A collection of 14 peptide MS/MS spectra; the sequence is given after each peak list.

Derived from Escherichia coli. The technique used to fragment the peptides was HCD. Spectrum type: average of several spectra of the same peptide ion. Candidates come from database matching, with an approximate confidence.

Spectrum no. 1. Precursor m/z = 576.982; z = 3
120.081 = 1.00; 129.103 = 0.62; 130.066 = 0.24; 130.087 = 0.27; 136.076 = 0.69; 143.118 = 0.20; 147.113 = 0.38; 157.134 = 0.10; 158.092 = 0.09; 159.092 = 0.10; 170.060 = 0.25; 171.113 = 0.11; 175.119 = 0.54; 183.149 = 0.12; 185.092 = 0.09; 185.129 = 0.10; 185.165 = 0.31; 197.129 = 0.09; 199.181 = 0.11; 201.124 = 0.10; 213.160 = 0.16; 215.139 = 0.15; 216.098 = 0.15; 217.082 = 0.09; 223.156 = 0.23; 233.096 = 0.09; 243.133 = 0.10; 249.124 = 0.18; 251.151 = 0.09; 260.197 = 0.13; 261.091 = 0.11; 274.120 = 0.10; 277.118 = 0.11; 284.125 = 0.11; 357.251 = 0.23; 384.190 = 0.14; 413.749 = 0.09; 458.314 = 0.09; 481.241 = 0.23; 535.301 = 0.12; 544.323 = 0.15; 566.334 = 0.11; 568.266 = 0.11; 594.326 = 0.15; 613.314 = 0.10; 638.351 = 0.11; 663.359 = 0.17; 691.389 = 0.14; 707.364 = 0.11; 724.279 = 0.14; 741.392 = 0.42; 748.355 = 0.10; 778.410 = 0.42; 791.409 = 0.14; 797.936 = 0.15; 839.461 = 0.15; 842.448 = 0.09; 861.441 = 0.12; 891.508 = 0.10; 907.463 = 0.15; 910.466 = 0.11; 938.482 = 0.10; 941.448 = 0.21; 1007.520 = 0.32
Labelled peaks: 147.113: y1, 260.197: y2, 357.251: y3, 910.466: y8, 1007.520: y9, 481.241: b5, 594.326: b6, 613.314: b12(2+), 129.103: y1-H2O, 130.087: y1-NH3, 566.334: a6, 284.125: int. PGE, 384.190: int. PSAQ, 120.081: immonium F, 136.076: immonium Y
Match: PPSAQIKPGEYGFPLK
Conf.: confident, 99%

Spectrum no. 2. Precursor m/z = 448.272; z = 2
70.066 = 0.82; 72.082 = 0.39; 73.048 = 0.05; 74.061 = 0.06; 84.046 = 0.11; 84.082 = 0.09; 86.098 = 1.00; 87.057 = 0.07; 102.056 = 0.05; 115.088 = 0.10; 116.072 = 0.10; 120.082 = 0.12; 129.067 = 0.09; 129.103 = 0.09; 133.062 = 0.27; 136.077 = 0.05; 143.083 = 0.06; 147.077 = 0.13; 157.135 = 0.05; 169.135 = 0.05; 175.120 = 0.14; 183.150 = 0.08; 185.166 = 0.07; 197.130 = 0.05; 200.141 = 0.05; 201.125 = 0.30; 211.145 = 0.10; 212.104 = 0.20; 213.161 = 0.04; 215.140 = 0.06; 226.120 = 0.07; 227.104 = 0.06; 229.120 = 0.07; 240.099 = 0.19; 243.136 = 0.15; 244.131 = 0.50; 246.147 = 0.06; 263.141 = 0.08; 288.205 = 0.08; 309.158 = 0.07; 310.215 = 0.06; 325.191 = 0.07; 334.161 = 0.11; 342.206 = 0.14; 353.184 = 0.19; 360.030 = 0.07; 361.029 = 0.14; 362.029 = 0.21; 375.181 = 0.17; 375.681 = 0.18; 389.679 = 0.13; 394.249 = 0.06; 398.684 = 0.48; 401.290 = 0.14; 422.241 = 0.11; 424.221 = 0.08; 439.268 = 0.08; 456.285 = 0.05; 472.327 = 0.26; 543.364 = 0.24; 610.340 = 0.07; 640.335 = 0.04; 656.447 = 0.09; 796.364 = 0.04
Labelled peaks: 175.120: y1, 288.205: y2, 401.290: y3, 472.327: y4, 543.364: y5, 656.447: y6, 240.099: b2, 353.184: b3, 424.221: b4, 84.046: a1, 212.104: a2, 325.191: a3, 439.268: prec-H2O(2+), 86.098: immonium L/I
Match: Q[Gln->pyro-Glu]QLAALIR
Conf.: confident, 99%

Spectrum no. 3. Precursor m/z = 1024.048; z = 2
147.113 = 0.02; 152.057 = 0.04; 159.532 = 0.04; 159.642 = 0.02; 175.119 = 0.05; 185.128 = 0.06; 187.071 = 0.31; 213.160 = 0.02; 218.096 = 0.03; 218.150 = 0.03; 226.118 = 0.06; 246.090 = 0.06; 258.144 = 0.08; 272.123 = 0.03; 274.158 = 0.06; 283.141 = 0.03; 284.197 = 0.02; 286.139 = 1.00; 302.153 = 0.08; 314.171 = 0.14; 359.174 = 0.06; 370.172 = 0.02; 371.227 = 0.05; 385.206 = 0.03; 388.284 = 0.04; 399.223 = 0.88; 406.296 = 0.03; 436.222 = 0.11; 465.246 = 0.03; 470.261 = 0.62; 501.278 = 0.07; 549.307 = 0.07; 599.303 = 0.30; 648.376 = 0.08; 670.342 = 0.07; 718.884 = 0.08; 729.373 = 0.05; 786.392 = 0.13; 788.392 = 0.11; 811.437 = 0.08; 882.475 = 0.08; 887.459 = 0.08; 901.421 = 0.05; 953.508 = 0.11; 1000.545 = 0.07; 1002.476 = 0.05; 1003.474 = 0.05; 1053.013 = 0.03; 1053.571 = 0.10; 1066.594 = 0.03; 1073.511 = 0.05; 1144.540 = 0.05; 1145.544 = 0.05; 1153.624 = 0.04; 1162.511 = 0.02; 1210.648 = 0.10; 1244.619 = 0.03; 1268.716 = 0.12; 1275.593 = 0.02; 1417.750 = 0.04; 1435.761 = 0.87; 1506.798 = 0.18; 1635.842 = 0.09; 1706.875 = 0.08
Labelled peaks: 147.113: y1, 218.150: y2, 436.222: y4, 549.307: y5, 648.376: y6, 811.437: y7, 882.475: y8, 953.508: y9, 1066.594: y10, 1153.624: y11, 1210.648: y12, 1435.761: y14, 1506.798: y15, 1635.842: y16, 1706.875: y17, 1417.750: y14-H2O, 258.144: int. GSI, 272.123: int. AEA, 283.141: int. PQG, 284.197: int. VIA, 314.171: int. IAE, 370.172: int. PQGS, 385.206: int. IAEA
Match: QVIAEAPQGSIAAYVISMAK
Conf.: confident, 98%

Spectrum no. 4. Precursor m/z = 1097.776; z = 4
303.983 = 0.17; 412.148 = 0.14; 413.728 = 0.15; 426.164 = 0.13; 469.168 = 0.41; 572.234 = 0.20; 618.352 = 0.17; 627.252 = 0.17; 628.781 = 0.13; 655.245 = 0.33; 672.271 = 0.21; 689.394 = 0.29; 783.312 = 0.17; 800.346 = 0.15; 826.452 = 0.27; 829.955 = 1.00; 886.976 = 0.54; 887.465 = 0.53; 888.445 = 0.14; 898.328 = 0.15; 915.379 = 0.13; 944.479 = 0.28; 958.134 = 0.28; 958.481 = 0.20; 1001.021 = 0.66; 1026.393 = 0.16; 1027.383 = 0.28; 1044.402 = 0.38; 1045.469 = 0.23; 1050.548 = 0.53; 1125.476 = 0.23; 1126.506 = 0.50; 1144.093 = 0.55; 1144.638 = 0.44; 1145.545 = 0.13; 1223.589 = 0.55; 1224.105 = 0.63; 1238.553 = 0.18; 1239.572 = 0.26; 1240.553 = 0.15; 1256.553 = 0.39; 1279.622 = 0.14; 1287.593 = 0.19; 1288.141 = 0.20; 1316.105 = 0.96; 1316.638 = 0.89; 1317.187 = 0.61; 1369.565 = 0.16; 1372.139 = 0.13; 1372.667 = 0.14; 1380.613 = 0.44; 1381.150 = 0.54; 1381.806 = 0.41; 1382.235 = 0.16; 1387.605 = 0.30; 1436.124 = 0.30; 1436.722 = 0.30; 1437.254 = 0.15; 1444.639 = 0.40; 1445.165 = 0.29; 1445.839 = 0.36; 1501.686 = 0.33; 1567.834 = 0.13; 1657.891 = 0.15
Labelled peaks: 618.352: y6, 689.394: y7, 826.452: y8, 413.728: y8(2+), 1657.891: y16, 886.976: y17(2+), 944.479: y18(2+), 1001.021: y19(2+), 1050.548: y20(2+), 1223.589: y22(2+), 1239.572: y33(3+), 672.271: b6, 800.346: b7, 915.379: b8, 1044.402: b9, 1256.553: b11, 1387.605: b12, 1372.139: y25-NH3(2+), 412.148: b4-NH3, 469.168: b5-NH3, 655.245: b6-NH3, 783.312: b7-NH3, 898.328: b8-NH3, 1026.393: b9-H2O, 1027.383: b9-NH3, 1125.476: b10-H2O, 1238.553: b11-H2O, 1369.565: b12-H2O, 887.465: y17(2+) 13C, 1224.105: y22(2+) 13C
Match: QGDQGWQDEVLMIQEGQC[Carbamidomethyl]WVIDDVRYLGGSVHATAGTLR
Conf.: probable, 90%

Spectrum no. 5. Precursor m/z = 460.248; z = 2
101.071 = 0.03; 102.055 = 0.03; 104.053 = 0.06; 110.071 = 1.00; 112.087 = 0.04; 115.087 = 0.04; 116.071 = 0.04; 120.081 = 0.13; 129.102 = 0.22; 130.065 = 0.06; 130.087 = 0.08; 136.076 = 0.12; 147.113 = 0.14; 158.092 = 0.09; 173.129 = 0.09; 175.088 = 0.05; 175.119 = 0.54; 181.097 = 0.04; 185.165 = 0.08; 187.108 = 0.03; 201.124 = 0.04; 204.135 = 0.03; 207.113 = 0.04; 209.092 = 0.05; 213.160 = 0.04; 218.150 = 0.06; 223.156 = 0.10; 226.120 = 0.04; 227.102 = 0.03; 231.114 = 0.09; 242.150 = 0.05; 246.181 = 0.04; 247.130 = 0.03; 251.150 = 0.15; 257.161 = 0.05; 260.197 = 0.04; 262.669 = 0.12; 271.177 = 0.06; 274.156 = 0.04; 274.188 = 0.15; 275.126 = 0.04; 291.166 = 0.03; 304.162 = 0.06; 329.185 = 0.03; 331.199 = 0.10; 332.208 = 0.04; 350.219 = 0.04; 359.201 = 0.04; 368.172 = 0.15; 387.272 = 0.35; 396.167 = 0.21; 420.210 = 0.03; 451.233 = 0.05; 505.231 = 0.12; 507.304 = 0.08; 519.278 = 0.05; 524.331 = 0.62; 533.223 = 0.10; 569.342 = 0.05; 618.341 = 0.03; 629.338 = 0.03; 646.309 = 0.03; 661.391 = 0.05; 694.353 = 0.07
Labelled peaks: 175.119: y1, 274.188: y2, 387.272: y3, 524.331: y4, 262.669: y4(2+), 661.391: y5, 331.199: y5(2+), 396.167: b3, 533.223: b4, 646.309: b5, 158.092: y1-NH3, 257.161: y2-NH3, 507.304: y4-NH3, 231.114: a2, 368.172: a3, 505.231: a4, 185.165: int. LV-CO, 213.160: int. LV, 223.156: int. HL-CO, 247.130: int. HH-CO, 251.150: int. HL, 275.126: int. HH, 350.219: int. HLV, 110.071: immonium H, 112.087: immonium R-NH3, 120.081: immonium F
Match: Q[Gln->pyro-Glu]FHHLVR
Conf.: confident, 99%

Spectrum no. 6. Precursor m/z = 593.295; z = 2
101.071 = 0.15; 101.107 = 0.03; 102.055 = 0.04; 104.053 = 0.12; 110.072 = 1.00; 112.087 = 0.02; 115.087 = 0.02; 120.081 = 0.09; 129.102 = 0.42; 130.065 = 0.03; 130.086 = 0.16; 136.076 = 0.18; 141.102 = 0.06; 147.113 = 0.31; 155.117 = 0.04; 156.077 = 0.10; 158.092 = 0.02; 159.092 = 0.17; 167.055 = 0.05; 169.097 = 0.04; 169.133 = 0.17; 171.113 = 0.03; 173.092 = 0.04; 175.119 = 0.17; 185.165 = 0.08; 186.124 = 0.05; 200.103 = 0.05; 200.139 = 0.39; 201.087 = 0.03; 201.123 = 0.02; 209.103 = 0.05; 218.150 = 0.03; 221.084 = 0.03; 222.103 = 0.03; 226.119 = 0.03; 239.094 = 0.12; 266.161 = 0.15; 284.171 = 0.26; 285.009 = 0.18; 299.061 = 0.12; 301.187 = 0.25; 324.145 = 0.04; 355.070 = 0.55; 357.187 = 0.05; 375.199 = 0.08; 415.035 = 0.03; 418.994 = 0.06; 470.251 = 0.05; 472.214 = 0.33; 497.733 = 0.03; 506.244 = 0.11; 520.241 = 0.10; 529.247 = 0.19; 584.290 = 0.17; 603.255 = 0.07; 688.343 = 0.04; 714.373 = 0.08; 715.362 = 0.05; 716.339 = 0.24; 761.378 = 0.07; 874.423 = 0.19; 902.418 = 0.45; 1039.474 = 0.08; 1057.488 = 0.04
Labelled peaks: 147.113: y1, 284.171: y2, 470.251: y3, 714.373: y5, 357.187: b3, 472.214: b4, 603.255: b5, 716.339: b6, 902.418: b7, 1039.474: b8, 520.241: b8(2+), 129.102: y1-H2O, 130.086: y1-NH3, 266.161: y2-H2O, 506.244: y8-H2O(2+), 688.343: a6, 874.423: a7, 584.290: prec-H2O(2+), 173.092: int. AE-CO, 201.087: int. AE, 324.145: int. WH, 101.107: immonium K, 102.055: immonium E, 104.053: immonium M, 110.072: immonium H, 112.087: immonium R-NH3, 159.092: immonium W
Match: RAEN[Deamidated]MLWHK
Conf.: confident, 99%

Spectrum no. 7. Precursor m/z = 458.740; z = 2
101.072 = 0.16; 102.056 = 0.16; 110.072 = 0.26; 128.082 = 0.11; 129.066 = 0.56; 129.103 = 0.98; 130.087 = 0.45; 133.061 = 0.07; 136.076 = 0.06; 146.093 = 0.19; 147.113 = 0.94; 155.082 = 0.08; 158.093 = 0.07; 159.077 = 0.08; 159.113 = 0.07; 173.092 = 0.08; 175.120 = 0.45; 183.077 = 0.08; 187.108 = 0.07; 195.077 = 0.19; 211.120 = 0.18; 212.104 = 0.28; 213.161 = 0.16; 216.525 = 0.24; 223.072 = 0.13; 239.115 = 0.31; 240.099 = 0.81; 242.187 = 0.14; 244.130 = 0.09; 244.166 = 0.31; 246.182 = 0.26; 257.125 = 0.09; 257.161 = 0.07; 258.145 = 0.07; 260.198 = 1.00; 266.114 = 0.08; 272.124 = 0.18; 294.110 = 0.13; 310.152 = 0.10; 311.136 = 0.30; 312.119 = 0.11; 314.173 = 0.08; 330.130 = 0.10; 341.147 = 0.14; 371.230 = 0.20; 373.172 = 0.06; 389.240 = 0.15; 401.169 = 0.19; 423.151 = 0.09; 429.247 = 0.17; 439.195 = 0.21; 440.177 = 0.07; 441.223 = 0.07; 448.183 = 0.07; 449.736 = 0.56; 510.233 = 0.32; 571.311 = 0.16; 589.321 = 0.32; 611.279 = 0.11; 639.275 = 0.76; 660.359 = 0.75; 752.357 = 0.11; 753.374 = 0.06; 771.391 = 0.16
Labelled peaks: 147.113: y1, 260.198: y2, 389.240: y3, 589.321: y5, 660.359: y6, 257.125: b2, 129.103: y1-H2O, 130.087: y1-NH3, 242.187: y2-H2O, 371.230: y3-H2O, 571.311: y5-H2O, 771.391: y7-NH3, 239.115: b2-H2O, 240.099: b2-NH3, 310.152: b3-H2O, 311.136: b3-NH3, 439.195: b4-H2O, 440.177: b4-NH3, 510.233: b5-H2O, 639.275: b6-H2O, 752.357: b7-H2O, 101.072: a1, 449.736: prec-H2O(2+), 272.124: int. AEA, 312.119: int. EAE-H2O, 314.173: int. AEL, 330.130: int. EAE, 401.169: int. AEAE, 102.056: immonium E
Match: QQAEAELK
Conf.: confident, 99%

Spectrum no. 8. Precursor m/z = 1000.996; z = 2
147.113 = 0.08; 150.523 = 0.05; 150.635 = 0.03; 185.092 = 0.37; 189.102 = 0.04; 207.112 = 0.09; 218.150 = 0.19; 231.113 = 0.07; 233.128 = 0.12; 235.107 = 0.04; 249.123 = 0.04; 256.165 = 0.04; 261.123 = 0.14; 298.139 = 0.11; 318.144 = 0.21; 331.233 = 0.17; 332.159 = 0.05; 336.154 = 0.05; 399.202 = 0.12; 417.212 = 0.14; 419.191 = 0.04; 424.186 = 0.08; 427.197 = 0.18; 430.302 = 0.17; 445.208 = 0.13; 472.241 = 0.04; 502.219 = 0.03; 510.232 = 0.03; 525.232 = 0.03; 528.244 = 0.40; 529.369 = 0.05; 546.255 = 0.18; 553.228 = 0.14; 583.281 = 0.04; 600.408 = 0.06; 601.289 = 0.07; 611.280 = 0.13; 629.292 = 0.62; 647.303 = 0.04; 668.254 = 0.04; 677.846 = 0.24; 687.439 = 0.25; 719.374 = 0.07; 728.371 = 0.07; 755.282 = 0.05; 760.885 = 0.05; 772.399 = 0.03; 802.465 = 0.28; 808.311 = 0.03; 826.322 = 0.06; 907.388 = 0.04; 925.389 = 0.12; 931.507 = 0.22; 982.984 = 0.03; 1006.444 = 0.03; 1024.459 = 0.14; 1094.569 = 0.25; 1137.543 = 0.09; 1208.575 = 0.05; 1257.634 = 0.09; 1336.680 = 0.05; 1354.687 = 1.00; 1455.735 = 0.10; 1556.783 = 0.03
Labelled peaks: 147.113: y1, 218.150: y2, 331.233: y3, 430.302: y4, 529.369: y5, 600.408: y6, 687.439: y7, 802.465: y8, 931.507: y9, 1094.569: y10, 1257.634: y11, 1354.687: y12, 677.846: y12(2+), 1455.735: y13, 728.371: y13(2+), 1556.783: y14, 298.139: b3, 445.208: b4, 546.255: b5, 647.303: b6, 1336.680: y12-H2O, 427.197: b4-H2O, 528.244: b5-H2O, 629.292: b6-H2O, 417.212: a4, 207.112: int. SF-CO, 231.113: int. FT-H2O, 233.128: int. PY-CO, 235.107: int. SF, 249.123: int. FT, 261.123: int. PY, 318.144: int. SFT-H2O, 336.154: int. SFT, 424.186: int. PYY, 525.232: int. TPYY, 553.228: int. PYYE, 668.254: int. PYYEN[Deamidated], 755.282: int. PYYEN[Deamidated]S
Match: Q[Gln->pyro-Glu]VSFTTPYYEN[Deamidated]SAVVIAK
Conf.: confident, 99%

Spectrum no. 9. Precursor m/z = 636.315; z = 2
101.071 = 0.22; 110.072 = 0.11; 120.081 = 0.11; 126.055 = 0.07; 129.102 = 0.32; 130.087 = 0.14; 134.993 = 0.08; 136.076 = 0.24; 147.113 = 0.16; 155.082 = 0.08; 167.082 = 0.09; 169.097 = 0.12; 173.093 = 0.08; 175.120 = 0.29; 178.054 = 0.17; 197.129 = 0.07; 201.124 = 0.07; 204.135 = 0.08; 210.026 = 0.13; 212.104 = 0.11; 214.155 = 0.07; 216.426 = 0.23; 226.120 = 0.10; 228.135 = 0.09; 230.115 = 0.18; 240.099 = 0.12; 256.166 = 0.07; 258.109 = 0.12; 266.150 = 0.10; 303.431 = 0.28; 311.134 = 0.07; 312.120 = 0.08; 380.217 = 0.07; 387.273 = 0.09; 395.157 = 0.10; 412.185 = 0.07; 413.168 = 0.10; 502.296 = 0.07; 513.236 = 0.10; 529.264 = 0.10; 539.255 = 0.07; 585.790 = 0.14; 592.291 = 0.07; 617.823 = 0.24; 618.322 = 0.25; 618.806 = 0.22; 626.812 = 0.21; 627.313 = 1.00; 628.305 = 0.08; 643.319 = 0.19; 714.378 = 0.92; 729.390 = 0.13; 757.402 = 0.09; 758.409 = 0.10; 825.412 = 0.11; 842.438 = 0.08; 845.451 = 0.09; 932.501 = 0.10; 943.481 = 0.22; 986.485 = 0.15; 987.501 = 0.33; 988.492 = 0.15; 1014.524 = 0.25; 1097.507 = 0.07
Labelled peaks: 175.120: y1, 387.273: y3, 502.296: y4, 714.378: y6, 842.438: y7, 943.481: y8, 1014.524: y9, 258.109: b2, 1097.507: b10, 825.412: y7-NH3, 240.099: b2-H2O, 311.134: b3-H2O, 312.120: b3-NH3, 412.185: b4-H2O, 413.168: b4-NH3, 101.071: a1, 230.115: a2, 627.313: prec-H2O(2+)
Match: QEATQPDDVIR
Conf.: confident, 99%

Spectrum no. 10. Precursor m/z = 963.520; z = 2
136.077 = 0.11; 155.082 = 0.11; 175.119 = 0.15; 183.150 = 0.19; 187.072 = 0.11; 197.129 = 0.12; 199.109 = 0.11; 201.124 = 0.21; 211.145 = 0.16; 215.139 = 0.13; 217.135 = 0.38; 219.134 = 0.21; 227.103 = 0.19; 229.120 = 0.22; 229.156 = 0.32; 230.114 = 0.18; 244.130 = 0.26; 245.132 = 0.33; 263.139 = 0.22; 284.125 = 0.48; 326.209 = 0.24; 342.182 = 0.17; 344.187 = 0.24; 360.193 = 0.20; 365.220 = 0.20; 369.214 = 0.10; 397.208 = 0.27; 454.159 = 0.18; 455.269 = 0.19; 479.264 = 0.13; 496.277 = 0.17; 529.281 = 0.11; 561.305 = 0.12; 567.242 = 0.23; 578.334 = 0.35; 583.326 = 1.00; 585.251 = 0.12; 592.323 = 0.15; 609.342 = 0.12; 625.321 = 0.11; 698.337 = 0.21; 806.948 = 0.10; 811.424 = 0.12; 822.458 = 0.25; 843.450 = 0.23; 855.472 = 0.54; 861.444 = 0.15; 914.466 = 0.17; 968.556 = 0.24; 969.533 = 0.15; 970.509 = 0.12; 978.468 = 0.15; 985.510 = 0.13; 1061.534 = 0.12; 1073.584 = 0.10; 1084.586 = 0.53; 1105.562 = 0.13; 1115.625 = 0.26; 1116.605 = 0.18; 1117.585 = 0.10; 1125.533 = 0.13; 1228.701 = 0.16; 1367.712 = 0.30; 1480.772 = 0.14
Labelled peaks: 175.119: y1, 855.472: y8, 968.556: y9, 1115.625: y10, 1228.701: y11, 585.251: b6, 698.337: b7, 811.424: b8, 454.159: b5-H2O, 567.242: b6-H2O
Match: Q[Gln->pyro-Glu]ESGSLLLFLPGVGEIQR
Conf.: probable, 90%

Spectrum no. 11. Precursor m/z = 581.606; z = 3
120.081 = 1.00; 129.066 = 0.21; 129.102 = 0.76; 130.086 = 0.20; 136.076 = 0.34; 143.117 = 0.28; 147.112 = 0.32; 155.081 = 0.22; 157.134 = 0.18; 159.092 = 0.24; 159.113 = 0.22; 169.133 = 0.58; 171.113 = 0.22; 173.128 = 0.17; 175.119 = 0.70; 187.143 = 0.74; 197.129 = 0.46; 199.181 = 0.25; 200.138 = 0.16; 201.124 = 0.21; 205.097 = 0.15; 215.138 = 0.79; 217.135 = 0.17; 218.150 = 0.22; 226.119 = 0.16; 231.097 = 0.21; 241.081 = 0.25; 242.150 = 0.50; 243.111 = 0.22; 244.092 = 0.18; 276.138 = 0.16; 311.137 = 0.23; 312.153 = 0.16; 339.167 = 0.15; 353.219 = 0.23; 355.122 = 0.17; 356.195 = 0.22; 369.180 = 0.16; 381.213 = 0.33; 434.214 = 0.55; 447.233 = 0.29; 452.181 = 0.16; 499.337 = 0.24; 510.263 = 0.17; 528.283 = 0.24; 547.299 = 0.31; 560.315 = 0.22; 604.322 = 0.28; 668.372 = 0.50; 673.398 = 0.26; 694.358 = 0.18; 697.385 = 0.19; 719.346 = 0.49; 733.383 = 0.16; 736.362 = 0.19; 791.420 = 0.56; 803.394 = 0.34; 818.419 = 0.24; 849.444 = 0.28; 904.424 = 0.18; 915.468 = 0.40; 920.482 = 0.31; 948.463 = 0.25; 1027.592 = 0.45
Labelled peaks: 147.112: y1, 218.150: y2, 381.213: y3, 528.283: y4, 904.424: y8, 243.111: b2, 356.195: b3, 510.263: b5, 129.102: y1-H2O, 130.086: y1-NH3, 200.138: y2-H2O, 201.124: y2-NH3, 339.167: b3-NH3, 120.081: immonium F, 136.076: immonium Y
Match: QNLPGAEEGDGFFYAK
Conf.: confident, 99%

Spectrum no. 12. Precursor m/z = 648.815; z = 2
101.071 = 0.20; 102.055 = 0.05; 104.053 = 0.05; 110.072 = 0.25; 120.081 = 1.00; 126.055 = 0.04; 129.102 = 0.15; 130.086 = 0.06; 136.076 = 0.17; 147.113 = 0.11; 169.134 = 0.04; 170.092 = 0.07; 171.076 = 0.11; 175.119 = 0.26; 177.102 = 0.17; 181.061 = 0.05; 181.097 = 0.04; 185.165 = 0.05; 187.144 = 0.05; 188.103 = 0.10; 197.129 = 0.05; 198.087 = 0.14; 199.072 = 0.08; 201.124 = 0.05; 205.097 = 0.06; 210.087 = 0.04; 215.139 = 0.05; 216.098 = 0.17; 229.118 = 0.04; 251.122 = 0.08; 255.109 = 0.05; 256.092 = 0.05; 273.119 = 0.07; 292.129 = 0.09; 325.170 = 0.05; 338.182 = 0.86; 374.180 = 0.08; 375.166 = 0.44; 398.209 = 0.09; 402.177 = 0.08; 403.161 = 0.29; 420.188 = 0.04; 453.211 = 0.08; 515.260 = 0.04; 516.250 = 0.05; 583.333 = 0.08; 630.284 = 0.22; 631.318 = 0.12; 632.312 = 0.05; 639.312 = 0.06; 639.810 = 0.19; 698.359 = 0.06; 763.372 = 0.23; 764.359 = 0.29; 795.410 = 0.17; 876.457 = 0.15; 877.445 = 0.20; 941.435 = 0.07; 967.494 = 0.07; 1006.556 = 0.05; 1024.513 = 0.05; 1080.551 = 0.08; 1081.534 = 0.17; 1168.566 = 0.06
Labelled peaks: 175.119: y1, 338.182: y2, 453.211: y3, 325.170: y5(2+), 764.359: y6, 877.445: y7, 1024.513: y8, 1081.534: y9, 1168.566: y10, 216.098: b2, 273.119: b3, 420.188: b4, 632.312: y5-NH3, 198.087: b2-H2O, 199.072: b2-NH3, 255.109: b3-H2O, 256.092: b3-NH3, 402.177: b4-H2O, 403.161: b4-NH3, 515.260: b5-H2O, 516.250: b5-NH3, 630.284: b6-H2O, 941.435: b9-H2O, 101.071: a1, 188.103: a2, 639.810: prec-H2O(2+), 169.134: int. PV-CO, 177.102: int. GF-CO, 197.129: int. PV, 201.124: int. LD-CO, 205.097: int. GF, 229.118: int. LD, 292.129: int. SGF, 120.081: immonium F, 136.076: immonium Y
Match: QSGFLDPVN[Deamidated]YR
Conf.: confident, 99%

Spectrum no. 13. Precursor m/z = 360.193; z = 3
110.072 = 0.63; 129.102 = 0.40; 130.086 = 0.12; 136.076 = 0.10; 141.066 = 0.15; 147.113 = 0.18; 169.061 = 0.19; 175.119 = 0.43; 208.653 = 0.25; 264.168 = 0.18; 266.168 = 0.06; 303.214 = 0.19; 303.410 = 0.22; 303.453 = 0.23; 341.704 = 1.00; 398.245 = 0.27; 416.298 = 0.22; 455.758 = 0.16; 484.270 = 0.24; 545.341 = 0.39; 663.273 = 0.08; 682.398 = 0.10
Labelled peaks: 175.119: y1, 303.214: y2, 416.298: y3, 208.653: y3(2+), 545.341: y4, 682.398: y5, 341.704: y5(2+), 398.245: y6(2+), 455.758: y7(2+), 484.270: y8(2+), 169.061: b2, 663.273: b6, 264.168: y4-H2O(2+), 141.066: a2, 110.072: immonium H
Match: Q[Gln->pyro-Glu]GDIHELKR
Conf.: confident, 99%

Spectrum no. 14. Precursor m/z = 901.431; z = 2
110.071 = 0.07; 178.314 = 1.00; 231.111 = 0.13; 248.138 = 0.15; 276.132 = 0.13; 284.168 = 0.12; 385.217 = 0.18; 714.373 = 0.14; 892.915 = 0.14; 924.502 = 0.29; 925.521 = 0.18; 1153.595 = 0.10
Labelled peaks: 284.168: y2, 385.217: y3, 714.373: y6, 924.502: y8, 276.132: b2, 248.138: a2, 892.915: prec-NH3(2+), 110.071: immonium H, 925.521: y8 13C
Match: QFMDQNNPLSEITHK
Conf.: probable, 90%